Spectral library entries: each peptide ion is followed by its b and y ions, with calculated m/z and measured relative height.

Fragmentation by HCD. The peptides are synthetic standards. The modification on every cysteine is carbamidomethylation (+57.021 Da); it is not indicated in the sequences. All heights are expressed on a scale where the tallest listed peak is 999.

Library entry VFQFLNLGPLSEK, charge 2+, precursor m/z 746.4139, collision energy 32
1. (147.113 95) y1
2. (247.144 347) b2
3. (363.187 260) y3
4. (375.203 546) b3
5. (476.271 25) y4
6. (522.271 103) b4
7. (573.324 439) y5
8. (630.346 999) y6
9. (635.355 37) b5
10. (696.880 10) y12 2+
11. (743.430 347) y7
12. (749.398 25) b6
13. (857.473 666) y8
14. (862.482 39) b7
15. (919.504 14) b8
16. (970.557 620) y9
17. (1117.625 798) y10
18. (1245.684 241) y11
19. (1392.752 39) y12

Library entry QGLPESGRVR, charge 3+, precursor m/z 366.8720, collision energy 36
1. (175.119 400) y1
2. (186.087 64) b2
3. (244.159 78) y4 2+
4. (274.187 132) y2
5. (287.675 554) y5 2+
6. (299.171 21) b3
7. (352.196 456) y6 2+
8. (400.722 999) y7 2+
9. (457.264 65) y8 2+
10. (485.775 48) y9 2+
11. (487.310 26) y4
12. (574.342 150) y5
13. (703.385 136) y6
14. (800.437 41) y7

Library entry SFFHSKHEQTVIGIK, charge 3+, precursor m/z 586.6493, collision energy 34
1. (147.113 999) y1
2. (235.108 277) b2
3. (260.197 164) y2
4. (317.218 207) y3
5. (430.302 84) y4
6. (500.735 81) b8 2+
7. (512.793 87) y9 2+
8. (615.289 146) b10 2+
9. (620.356 157) y11 2+
10. (664.823 95) b11 2+
11. (688.886 287) y12 2+
12. (721.365 70) b12 2+
13. (734.362 91) b6
14. (749.875 155) b13 2+
15. (762.420 210) y13 2+

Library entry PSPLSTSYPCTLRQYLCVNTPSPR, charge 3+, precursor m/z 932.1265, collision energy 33
1. (175.119 108) y1
2. (185.092 234) b2
3. (272.172 68) y2
4. (282.145 72) b3
5. (395.229 65) b4
6. (456.257 157) y4
7. (930.446 125) y8
8. (930.457 125) b9
9. (932.961 157) y15 2+
10. (932.967 157) b16 2+
11. (981.488 657) y16 2+
12. (1063.020 239) y17 2+
13. (1106.536 407) y18 2+
14. (1157.059 369) y19 2+
15. (1200.575 999) y20 2+
16. (1206.594 63) y10
17. (1257.117 246) y21 2+
18. (1305.644 195) y22 2+
19. (1334.652 114) y11

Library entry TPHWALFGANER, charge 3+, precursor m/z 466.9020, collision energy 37
1. (175.119 203) y1
2. (199.108 10) b2
3. (245.124 5) y4 2+
4. (261.627 3) b4 2+
5. (297.145 15) b5 2+
6. (304.162 49) y2
7. (336.167 89) b3
8. (347.169 9) y6 2+
9. (418.204 210) y3
10. (489.242 184) y4
11. (522.246 52) b4
12. (546.263 999) y5
13. (548.272 16) b10 2+
14. (593.283 145) b5
15. (693.331 330) y6
16. (706.367 50) b6
17. (806.416 16) y7
18. (877.453 10) y8
19. (1063.532 11) y9

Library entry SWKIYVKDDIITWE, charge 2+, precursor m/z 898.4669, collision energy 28
1. (148.060 681) y1
2. (274.119 487) b2
3. (334.140 999) y2
4. (435.187 511) y3
5. (515.298 588) b4
6. (624.835 344) b10 2+
7. (678.361 309) b5
8. (681.377 351) b11 2+
9. (731.901 297) b12 2+
10. (761.911 281) y12 2+
11. (777.429 542) b6
12. (824.940 397) b13 2+
13. (1118.573 359) y9
14. (1248.662 416) b10
15. (1281.636 446) y10
16. (1361.746 938) b11
17. (1462.794 628) b12

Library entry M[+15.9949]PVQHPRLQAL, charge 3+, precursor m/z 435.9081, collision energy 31
1. (132.102 582) y1
2. (203.139 191) y2
3. (245.095 76) b2
4. (344.164 97) b3
5. (349.221 46) y6 2+
6. (417.751 126) y7 2+
7. (431.721 35) b7 2+
8. (472.222 111) b4
9. (481.780 38) y8 2+
10. (488.263 46) b8 2+
11. (531.314 77) y9 2+
12. (552.293 185) b9 2+
13. (579.841 179) y10 2+
14. (587.811 35) b10 2+
15. (600.383 64) y5
16. (697.436 999) y6
17. (834.494 267) y7
18. (962.553 157) y8

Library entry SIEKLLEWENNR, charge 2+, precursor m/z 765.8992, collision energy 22
1. (175.119 67) y1
2. (201.123 178) b2
3. (289.162 73) y2
4. (330.166 228) b3
5. (403.205 270) y3
6. (458.261 198) b4
7. (532.247 329) y4
8. (537.272 23) y8 2+
9. (571.345 721) b5
10. (601.320 562) y9 2+
11. (665.841 699) y10 2+
12. (684.429 533) b6
13. (718.327 999) y5
14. (813.472 648) b7
15. (847.369 774) y6
16. (960.453 963) y7
17. (999.551 157) b8
18. (1073.537 687) y8
19. (1128.594 108) b9
20. (1201.632 98) y9
21. (1330.675 85) y10

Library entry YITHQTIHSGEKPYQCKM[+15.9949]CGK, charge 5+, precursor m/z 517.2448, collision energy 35
1. (147.113 999) y1
2. (204.134 387) y2
3. (277.155 577) b2
4. (364.165 566) y3
5. (396.505 302) y9 3+
6. (498.256 112) b13 3+
7. (511.200 234) y4
8. (530.235 376) y13 3+
9. (545.728 231) y8 2+
10. (575.922 515) y14 3+
11. (594.254 818) y9 2+
12. (639.295 204) y5
13. (647.299 240) y16 3+
14. (658.301 260) y10 2+
15. (689.985 422) y17 3+
16. (735.671 293) y18 3+
17. (744.367 224) b6
18. (751.333 271) y12 2+
19. (769.354 144) y19 3+
20. (794.849 635) y13 2+
21. (799.326 295) y6
22. (863.379 270) y14 2+
23. (1187.501 166) y9

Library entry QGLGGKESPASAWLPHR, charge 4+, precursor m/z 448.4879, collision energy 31
1. (156.593 4) y2 2+
2. (175.119 138) y1
3. (186.087 27) b2
4. (205.119 162) y3 2+
5. (261.661 17) y4 2+
6. (299.171 24) b3
7. (312.178 81) y2
8. (345.523 26) y9 3+
9. (354.701 24) y5 2+
10. (390.219 6) y6 2+
11. (409.231 999) y3
12. (413.214 17) b5
13. (433.735 19) y7 2+
14. (460.246 6) y12 3+
15. (469.254 20) y8 2+
16. (506.757 15) b11 2+
17. (517.780 24) y9 2+
18. (522.315 180) y4
19. (542.275 7) b12 2+
20. (635.315 20) b13 2+
21. (708.394 119) y5
22. (757.384 6) b8
23. (779.431 38) y6
24. (866.463 55) y7
25. (937.500 19) y8
26. (1083.543 27) b12

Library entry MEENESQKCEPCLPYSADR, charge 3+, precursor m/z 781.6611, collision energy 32
1. (175.119 154) y1
2. (261.090 231) b2
3. (354.669 125) y6 2+
4. (361.183 29) y3
5. (390.133 47) b3
6. (448.215 81) y4
7. (539.753 105) y9 2+
8. (611.278 119) y5
9. (633.242 41) b10 2+
10. (708.331 999) y6
11. (748.337 80) y12 2+
12. (821.415 209) y7
13. (848.309 33) b7
14. (977.425 79) y16 2+
15. (981.446 44) y8
16. (1041.946 41) y17 2+
17. (1078.499 468) y9
18. (1106.468 29) y18 2+
19. (1207.541 74) y10
20. (1265.477 110) b10
21. (1367.572 44) y11

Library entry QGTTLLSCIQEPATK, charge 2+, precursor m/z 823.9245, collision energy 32
1. (147.113 106) y1
2. (186.087 77) b2
3. (248.160 141) y2
4. (287.135 93) b3
5. (319.198 26) y3
6. (416.250 999) y4
7. (501.267 33) b5
8. (545.293 143) y5
9. (673.352 135) y6
10. (786.436 135) y7
11. (946.466 233) y8
12. (1033.498 793) y9
13. (1146.582 493) y10
14. (1259.666 190) y11
15. (1360.714 86) y12
16. (1461.762 23) y13

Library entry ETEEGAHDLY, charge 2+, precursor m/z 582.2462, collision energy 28
1. (182.081 999) y1
2. (231.098 264) b2
3. (295.165 45) y2
4. (360.140 52) b3
5. (402.680 12) y7 2+
6. (491.709 10) b9 2+
7. (517.725 36) y9 2+
8. (547.251 246) y4
9. (618.288 111) y5
10. (675.310 714) y6
11. (754.300 26) b7
12. (804.352 477) y7
13. (869.327 141) b8
14. (933.395 474) y8
15. (982.411 181) b9
16. (1034.443 85) y9

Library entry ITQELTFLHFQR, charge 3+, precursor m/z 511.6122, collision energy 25
1. (175.119 31) y1
2. (215.139 274) b2
3. (294.156 48) y4 2+
4. (303.178 36) y2
5. (343.198 11) b3
6. (350.698 14) y5 2+
7. (424.232 64) y6 2+
8. (450.246 98) y3
9. (472.240 61) b4
10. (474.756 160) y7 2+
11. (531.298 192) y8 2+
12. (585.324 164) b5
13. (587.305 213) y4
14. (595.819 395) y9 2+
15. (659.849 761) y10 2+
16. (700.389 91) y5
17. (710.373 999) y11 2+
18. (833.440 11) b7
19. (847.457 80) y6
20. (948.505 97) y7
21. (1061.589 55) y8
22. (1190.632 28) y9